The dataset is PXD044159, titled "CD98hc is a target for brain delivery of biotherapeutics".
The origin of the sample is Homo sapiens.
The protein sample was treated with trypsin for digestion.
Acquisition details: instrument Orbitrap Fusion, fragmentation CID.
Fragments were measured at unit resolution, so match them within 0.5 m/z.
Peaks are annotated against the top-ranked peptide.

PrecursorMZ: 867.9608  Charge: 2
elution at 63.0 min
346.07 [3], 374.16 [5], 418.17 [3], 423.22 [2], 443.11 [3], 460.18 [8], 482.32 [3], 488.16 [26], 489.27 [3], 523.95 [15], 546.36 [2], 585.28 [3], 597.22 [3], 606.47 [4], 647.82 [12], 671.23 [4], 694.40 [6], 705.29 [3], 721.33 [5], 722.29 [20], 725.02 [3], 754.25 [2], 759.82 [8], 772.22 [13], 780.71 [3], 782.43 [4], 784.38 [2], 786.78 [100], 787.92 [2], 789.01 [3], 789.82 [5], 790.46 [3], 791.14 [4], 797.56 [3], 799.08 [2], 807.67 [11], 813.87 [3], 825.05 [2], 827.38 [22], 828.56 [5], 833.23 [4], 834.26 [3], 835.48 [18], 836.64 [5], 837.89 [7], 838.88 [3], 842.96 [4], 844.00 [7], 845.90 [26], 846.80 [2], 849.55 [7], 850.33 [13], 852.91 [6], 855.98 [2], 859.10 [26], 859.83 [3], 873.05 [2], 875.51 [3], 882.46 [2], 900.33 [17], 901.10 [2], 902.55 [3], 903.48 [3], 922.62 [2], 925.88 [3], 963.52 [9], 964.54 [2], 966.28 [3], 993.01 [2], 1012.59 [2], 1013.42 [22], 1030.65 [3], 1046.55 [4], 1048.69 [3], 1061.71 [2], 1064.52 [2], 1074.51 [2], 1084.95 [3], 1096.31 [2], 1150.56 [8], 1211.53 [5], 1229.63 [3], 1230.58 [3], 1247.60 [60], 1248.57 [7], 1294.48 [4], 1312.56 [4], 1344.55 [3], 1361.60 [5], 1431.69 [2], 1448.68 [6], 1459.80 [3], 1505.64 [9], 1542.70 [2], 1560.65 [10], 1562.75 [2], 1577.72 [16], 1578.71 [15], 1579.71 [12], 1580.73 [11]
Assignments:
a2+	346.07
b2+	374.16
y3+	423.22
a3+	460.18
b3+	488.16
b3+ 13C	489.27
y4+ or b8-H2O++	523.95
b4+	585.28
y5+	671.23
a5+	694.40
b5-NH3+	705.29
b5+	722.29
y6-H2O+	754.25
y6+	772.22
b6+	835.48
b6+ 13C	836.64
precursor-H2O++	859.10
y7+	900.33
b7+	963.52
b7+ 13C	964.54
y8+	1013.42
b8-H2O+	1046.55
b8+	1064.52
y9+	1150.56
b9+	1211.53
y10-H2O+	1229.63
y10-NH3+	1230.58
y10+	1247.60
y10+ 13C	1248.57
b10+	1312.56
y11-NH3+	1344.55
y11+	1361.60
y12+	1448.68
b11+	1459.80
b12-H2O+	1542.70
b12+	1560.65
Best hit: (tmt)-GSNPHLQTFTFTR 99%
Modified residues: a TMT 6/10/11-plex tag on the N-terminus; Elemental formula: C75[13C]4H120N21[15N]O22; Theoretical neutral mass: 1733.9052 Da; Matched intensity: 45%; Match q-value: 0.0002; Organism: Homo sapiens; Measured neutral mass: 1733.907 Da; Residues the ladder does not order: none